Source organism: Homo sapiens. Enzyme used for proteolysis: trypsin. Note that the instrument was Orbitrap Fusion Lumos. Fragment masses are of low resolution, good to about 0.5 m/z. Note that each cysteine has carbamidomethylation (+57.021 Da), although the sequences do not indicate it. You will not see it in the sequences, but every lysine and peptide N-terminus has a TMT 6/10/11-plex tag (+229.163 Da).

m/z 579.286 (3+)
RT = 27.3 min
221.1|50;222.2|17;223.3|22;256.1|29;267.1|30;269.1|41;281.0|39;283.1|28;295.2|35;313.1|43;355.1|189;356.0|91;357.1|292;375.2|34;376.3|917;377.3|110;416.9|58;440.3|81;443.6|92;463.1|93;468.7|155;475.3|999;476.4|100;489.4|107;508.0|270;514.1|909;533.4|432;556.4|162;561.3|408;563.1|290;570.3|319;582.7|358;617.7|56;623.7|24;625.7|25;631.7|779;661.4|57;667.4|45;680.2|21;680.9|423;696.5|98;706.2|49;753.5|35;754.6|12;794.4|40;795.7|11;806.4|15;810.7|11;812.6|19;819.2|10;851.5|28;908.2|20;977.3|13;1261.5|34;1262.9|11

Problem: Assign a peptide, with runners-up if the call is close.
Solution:
1) NVLS(ph)AGGS(ph)GEVK	almost certain

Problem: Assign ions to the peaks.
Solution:
m/z 376.3: y1
m/z 443.6: y6++
m/z 463.1: y7-H2O++ or y7-NH3++
m/z 475.3: y2
m/z 476.4: y2 13C
m/z 489.4: b8-H3PO4++
m/z 556.4: b3
m/z 582.7: b10-H3PO4++
m/z 631.7: b10++ or b11-H3PO4++
m/z 661.4: y4
m/z 680.9: b11++
m/z 696.5: b5-H3PO4
m/z 753.5: b6-H3PO4
m/z 754.6: b6-H3PO4 13C
m/z 794.4: b5
m/z 851.5: b6
m/z 1261.5: b10